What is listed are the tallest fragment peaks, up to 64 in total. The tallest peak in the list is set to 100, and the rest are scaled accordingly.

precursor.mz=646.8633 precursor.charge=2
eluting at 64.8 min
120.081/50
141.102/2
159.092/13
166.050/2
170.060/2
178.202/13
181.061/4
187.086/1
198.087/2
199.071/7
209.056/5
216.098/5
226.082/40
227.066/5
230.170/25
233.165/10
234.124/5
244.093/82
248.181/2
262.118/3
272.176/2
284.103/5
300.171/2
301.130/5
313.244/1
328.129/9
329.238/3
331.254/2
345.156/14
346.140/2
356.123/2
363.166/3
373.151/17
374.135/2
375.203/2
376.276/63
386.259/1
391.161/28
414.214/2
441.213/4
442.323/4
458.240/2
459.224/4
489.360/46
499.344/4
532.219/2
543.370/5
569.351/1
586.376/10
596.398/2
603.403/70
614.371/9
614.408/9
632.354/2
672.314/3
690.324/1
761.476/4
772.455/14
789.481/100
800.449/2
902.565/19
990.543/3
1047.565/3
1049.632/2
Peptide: ENFIWNLK(tmt) (confidence 0.99)
Formula: C59[13C]4H94N13[15N]O15
Calculated monoisotopic mass: 1291.7128 Da
Bond coverage: 6 of 7
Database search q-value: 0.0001
Protein: Hydroxylysine kinase (Hykk, Q5U5V2)
Location: 175-182
Precursor neutral mass: 1291.712 Da
Annotation:
imm F: 120.081
imm W: 159.092
a2: 216.098
b2-H2O: 226.082
b2-NH3: 227.066
cleaved tag: 230.170
internal NF-CO: 234.124
b2: 244.093
internal NF: 262.118
internal IW-CO: 272.176
internal IW: 300.171
internal WN: 301.130
a3: 363.166
b3-H2O: 373.151
b3-NH3: 374.135
internal NFI: 375.203
y1: 376.276
b3: 391.161
internal IWN: 414.214
y2: 489.360
y3-NH3: 586.376
y3: 603.403
b5-H2O: 672.314
b5: 690.324
y4-NH3: 772.455
y4: 789.481
y5: 902.565
y6: 1049.632

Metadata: The sample was taken from Mus musculus. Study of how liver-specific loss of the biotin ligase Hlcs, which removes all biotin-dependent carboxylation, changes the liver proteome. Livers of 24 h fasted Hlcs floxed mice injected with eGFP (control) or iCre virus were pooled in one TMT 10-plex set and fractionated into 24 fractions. The digest was prepared with trypsin. Acquisition: HCD on Orbitrap Fusion Lumos.